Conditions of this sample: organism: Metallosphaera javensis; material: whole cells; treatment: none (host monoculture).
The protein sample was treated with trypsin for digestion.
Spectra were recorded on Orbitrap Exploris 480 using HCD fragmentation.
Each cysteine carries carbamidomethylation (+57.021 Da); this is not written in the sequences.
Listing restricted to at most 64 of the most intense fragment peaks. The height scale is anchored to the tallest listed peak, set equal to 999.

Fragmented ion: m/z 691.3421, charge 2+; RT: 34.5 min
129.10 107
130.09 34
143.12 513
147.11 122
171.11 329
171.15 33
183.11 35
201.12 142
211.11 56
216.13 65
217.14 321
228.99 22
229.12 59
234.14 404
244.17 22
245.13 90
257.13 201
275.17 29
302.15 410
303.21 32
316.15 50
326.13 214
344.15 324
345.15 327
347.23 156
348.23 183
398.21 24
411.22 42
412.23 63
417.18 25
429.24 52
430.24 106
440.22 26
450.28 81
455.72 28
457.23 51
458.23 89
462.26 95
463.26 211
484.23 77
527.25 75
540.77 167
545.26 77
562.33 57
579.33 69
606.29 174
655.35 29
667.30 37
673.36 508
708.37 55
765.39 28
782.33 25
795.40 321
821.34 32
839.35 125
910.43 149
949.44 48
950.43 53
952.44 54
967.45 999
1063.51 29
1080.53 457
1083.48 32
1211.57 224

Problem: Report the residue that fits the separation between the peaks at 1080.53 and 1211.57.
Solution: The step is 131.04; methionine (M) has residue mass 131.04 and matches it.

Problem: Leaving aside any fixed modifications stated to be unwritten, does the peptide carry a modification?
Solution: No, there is none to report.

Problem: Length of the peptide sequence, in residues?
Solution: The peptide has 12 residues.

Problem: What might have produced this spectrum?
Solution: GIMLGDSEEFRK (99%)

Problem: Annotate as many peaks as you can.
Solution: 967.45 [y(8)], 143.12 [a(2)], 1080.53 [y(9)], 302.15 [b(3)], 171.11 [b(2)], 217.14 [internal IM-CO], 795.40 [y(6)], 1211.57 [y(10)], 606.29 [y(10)++], 540.77 [y(9)++], 910.43 [y(7)], 147.11 [y(1)], 129.10 [y(1)-H2O], 245.13 [internal IM], 450.28 [y(3)], 484.23 [y(8)++], 579.33 [y(4)], 708.37 [y(5)], 949.44 [y(8)-H2O], 130.09 [y(1)-NH3], 1063.51 [y(9)-NH3], 455.72 [y(7)++], 417.18 [internal MLGD], 398.21 [y(6)++]

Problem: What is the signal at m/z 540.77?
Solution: m/z 540.77, ion y(9)++, the last 9 residues (LGDSEEFRK), charge 2+.